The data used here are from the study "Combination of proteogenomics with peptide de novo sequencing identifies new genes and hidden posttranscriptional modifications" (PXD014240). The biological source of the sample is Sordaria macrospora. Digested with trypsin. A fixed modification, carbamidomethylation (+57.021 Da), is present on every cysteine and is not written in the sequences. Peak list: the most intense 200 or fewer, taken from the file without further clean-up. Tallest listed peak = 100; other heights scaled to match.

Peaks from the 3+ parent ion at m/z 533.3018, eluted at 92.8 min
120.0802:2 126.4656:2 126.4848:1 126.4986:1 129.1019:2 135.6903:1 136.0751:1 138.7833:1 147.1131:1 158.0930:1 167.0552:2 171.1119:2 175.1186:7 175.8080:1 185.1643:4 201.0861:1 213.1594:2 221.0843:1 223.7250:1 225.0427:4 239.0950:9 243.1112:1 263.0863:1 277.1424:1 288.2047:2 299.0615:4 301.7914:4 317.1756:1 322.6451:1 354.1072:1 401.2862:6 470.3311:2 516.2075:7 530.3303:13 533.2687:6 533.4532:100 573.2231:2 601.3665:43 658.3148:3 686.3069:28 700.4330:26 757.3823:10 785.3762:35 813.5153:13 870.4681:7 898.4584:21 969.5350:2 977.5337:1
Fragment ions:
m/z 175.1186: y1
m/z 288.2047: y2
m/z 401.2862: y3
m/z 530.3303: y4
m/z 601.3665: y5
m/z 700.4330: y6
m/z 813.5153: y7
m/z 516.2075: b4
m/z 573.2231: b5
m/z 686.3069: b6
m/z 785.3762: b7
m/z 898.4584: b8
m/z 158.0930: y1-NH3
m/z 658.3148: a6
m/z 757.3823: a7
m/z 870.4681: a8
m/z 171.1119: GL internal
m/z 185.1643: LV-CO internal
m/z 201.0861: AE internal
m/z 213.1594: LV internal
Peptide: DREN[+0.9840]GLVLVAEILR (strong)
Modified residues: deamidation on N4 | Calculated mass: 1596.8835 Da | Intensity explained: 60% | Bonds covered: 10 of 13 | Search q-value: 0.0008 | Taxon: Sordaria macrospora | Measured neutral mass: 1596.884 Da | Residues the ladder does not order: D1-N4